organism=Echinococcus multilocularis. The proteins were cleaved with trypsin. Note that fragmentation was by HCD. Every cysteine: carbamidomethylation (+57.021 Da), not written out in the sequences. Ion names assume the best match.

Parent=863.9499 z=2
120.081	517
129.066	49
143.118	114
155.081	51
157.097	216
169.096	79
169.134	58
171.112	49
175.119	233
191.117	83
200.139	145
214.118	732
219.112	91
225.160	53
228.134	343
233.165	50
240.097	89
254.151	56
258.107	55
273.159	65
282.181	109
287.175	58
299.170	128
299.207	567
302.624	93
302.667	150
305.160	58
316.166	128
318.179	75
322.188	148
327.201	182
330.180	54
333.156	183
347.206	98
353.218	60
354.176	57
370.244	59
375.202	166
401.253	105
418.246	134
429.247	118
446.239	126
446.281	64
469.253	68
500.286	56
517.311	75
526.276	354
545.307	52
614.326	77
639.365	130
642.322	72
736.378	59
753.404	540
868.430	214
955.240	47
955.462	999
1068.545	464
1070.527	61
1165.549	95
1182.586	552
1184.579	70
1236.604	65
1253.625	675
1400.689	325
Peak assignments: 175.119 y1 +R, 322.188 y2 +F, 469.253 y3 +F, 526.276 y4 +G, 639.365 y5 +L, 753.404 y6 +N, 868.430 y7 +D, 955.462 y8 +S, 1068.545 y9 +L, 1182.586 y10 +N, 1253.625 y11 +A, 1400.689 y12 +F, 157.097 b2 +VG, 214.118 b3 +G, 327.201 b4 +L, 545.307 b6 +FA, 305.160 y2-NH3, 736.378 y6-NH3, 1236.604 y11-NH3, 642.322 b7-NH3, 1070.527 b11-H2O, 299.207 a4, 517.311 a6, 143.118 internal GL-CO, 171.112 internal GL, 191.117 internal FA-CO, 200.139 internal NL-CO, 219.112 internal FA, 228.134 internal NL, 299.170 internal ANL, 318.179 internal GLF, 333.156 internal FAN, 375.202 internal GGLF, 446.239 internal LFAN, 120.081 Imm-F
Possible peptides:
- VGGLFANLSDNLGFFR, almost certain, 99%
Modified residues: none | Mass error: +0.8 ppm | Backbone bonds with an ion: 14 of 15 | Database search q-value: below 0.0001 | Protein: GDP-L-fucose synthase (EmuJ_000476900, A0A068Y5G1) | Location: 88-103 | Species: Echinococcus multilocularis | Observed mass: 1725.885 Da